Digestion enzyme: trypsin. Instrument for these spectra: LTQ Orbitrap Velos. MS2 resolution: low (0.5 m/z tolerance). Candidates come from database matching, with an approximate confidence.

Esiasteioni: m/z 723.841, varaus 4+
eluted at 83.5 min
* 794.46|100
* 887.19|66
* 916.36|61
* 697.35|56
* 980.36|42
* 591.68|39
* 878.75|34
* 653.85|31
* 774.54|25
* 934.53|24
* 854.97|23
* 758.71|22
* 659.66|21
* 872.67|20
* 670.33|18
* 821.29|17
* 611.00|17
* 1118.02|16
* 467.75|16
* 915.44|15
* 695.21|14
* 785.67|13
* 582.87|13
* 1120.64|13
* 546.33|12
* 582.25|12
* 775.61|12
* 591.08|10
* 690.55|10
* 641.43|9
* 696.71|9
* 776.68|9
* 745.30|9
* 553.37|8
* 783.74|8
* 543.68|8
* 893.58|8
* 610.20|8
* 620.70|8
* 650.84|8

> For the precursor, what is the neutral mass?
(m/z − 1.00728) × 4 = 2891.335 Da.

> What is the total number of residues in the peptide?
It has 24 residues.

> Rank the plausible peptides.
KQFGAEC[+57.0215]KYQFQAWGEC[+57.0215]DLNTALK - very high, 99%

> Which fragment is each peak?
546.33 -> y5; 591.68 -> b14^3+; 611.00 -> b15^3+; 620.70 -> b10^2+; 641.43 -> y6-H2O; 653.85 -> b16^3+ or y11^2+; 659.66 -> y6; 758.71 -> b12^2+; 774.54 -> y7; 775.61 -> y7 isotope; 821.29 -> b7 or b20^3+; 854.97 -> b21^3+; 878.75 -> b22^3+; 887.19 -> b14^2+; 915.44 -> b15^2+; 934.53 -> y8; 980.36 -> b16^2+; 1120.64 -> y10

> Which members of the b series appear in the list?
b10, b12, b14, b15, b16, b21 and b22.

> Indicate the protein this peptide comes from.
Pleiotrophin (PTN, P32760), residues 91 to 114.

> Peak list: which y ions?
y5, y6, y7, y8 and y10.

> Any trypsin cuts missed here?
Cleavage was missed after K1 and K8, for a total of 2.